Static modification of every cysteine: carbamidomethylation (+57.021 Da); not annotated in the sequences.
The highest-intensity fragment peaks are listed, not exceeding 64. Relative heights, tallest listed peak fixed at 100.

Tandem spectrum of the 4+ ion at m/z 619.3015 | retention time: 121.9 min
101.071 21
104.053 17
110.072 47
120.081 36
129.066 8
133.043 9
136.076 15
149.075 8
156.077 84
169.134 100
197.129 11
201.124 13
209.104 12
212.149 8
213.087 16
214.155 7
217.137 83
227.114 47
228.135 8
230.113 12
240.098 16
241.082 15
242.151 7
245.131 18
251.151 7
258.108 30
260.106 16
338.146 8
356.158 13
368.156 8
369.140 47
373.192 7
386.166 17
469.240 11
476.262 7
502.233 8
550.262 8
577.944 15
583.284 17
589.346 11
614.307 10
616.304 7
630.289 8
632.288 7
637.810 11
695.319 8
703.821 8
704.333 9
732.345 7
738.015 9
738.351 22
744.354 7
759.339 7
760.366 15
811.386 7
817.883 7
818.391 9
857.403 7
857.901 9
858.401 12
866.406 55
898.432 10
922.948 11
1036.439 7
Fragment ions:
* 101.071 = imm(Q)
* 104.053 = imm(M)
* 110.072 = imm(H)
* 120.081 = imm(F)
* 156.077 = y(1)+
* 209.104 = y(2)-H2O+
* 213.087 = int(PD)
* 214.155 = int(QL-CO)
* 217.137 = a(2)+
* 227.114 = y(2)+
* 228.135 = int(LN)
* 230.113 = int(QE-CO)
* 240.098 = int(QE-H2O)
* 242.151 = int(QL)
* 245.131 = b(2)+
* 251.151 = int(LH)
* 258.108 = int(QE)
* 260.106 = int(MQ)
* 338.146 = y(3)-H2O+
* 356.158 = y(3)+
* 368.156 = int(QEQ-H2O)
* 373.192 = b(3)+
* 386.166 = int(QEQ)
* 469.240 = y(4)+
* 502.233 = b(4)+
* 550.262 = int(PDLHS)
* 577.944 = y(15)+++
* 583.284 = y(5)+
* 630.289 = b(5)+
* 637.810 = b(11)-H2O++
* 695.319 = y(12)-NH3++
* 703.821 = y(12)++
* 760.366 = y(13)++
* 811.386 = y(7)+
* 817.883 = y(14)++
* 818.391 = y(14)++ isotope
* 857.403 = y(15)-H2O++
* 857.901 = y(15)-NH3++
* 858.401 = y(15)-NH3++ isotope
* 866.406 = y(15)++
* 898.432 = y(8)+
* 922.948 = y(16)++
Matches:
#1 LMQEQLPDLHSHFSDLNLEAH, probability 0.99
Intensity explained: 69%
Observed mass: 2473.177 Da
Order not fixed by the main ion series: L1-M2, H10-F13, D15-L16

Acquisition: The material is from Homo sapiens. Recorded for this sample: material: formalin-fixed paraffin-embedded tumor tissue; clinical group: diffuse large B-cell lymphoma; mixed: patient tumor and super-SILAC cell line standard; extract: tryptic peptides, strong anion exchange fractionation. Fragmentation was carried out by HCD.